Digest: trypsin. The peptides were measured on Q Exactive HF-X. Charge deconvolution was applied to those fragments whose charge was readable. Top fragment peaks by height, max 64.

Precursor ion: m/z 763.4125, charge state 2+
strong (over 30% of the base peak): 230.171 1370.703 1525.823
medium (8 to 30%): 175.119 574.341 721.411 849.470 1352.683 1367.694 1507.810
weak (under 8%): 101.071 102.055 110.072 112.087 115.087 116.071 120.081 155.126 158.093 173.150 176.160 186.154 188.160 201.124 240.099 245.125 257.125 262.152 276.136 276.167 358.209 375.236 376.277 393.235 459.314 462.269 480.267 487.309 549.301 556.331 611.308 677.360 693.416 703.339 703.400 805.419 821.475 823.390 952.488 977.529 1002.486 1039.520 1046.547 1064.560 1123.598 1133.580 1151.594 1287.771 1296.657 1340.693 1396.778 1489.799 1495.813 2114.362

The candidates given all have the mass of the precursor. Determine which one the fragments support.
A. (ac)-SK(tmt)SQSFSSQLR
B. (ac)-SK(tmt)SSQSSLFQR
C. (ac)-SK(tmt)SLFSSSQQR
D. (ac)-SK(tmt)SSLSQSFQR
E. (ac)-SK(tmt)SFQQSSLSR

Candidate E. A count of matched b and y ions gives 6 for A, 6 for B, 6 for C, 6 for D and 17 for E.

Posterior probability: 99%
Peaks accounted for: y1 = 175.119; y2 = 262.152; y3 = 375.236; y4 = 462.269; y5 = 549.301; y6 = 677.360; y7 = 805.419; y8 = 952.488; y9 = 1039.520; y10 = 1396.778; b2 = 487.309; b3 = 574.341; b4 = 721.411; b5 = 849.470; b6 = 977.529; b7 = 1064.560; b8 = 1151.594; y1-NH3 = 158.093; y2-NH3 = 245.125; y3-NH3 = 358.209; b3-H2O = 556.331; b4-H2O = 703.400; b6-H2O 2+ = 480.267; b7-H2O = 1046.547; b8-H2O = 1133.580; a1 = 102.055; a2 = 459.314; a4 = 693.416; a5 = 821.475; a8 = 1123.598; precursor = 1525.823; imm Q = 101.071; imm R-NH3 = 112.087; imm F = 120.081; tag ion = 230.171